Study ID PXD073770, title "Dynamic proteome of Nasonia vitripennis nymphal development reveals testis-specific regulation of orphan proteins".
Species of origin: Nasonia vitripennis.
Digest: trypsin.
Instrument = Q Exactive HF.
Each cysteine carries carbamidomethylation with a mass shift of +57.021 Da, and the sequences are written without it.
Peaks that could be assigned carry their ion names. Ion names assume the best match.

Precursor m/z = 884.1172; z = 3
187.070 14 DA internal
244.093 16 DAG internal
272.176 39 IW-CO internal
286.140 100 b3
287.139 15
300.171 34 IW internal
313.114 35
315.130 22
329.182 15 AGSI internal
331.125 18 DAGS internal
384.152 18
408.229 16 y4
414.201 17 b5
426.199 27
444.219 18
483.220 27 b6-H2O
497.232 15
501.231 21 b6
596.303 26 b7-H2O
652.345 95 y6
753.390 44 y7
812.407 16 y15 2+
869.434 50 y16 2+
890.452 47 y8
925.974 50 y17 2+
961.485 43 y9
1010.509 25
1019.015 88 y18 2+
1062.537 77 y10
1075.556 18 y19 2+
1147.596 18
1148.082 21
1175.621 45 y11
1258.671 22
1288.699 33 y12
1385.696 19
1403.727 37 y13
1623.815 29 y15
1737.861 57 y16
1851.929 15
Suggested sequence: AVDAGSIWINGYDLLTAHTPFGGFK - secure, 99%
Modified residues: none
Molecular formula: C124H180N30O35
Matched intensity: 80%
Cleavages seen: 16 of 24
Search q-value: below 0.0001
Source protein: Aldehyde dehydrogenase domain-containing protein (A0A7M7QWC3)
Location: 435-459
Protein's organism: Nasonia vitripennis
Measured neutral mass: 2649.330 Da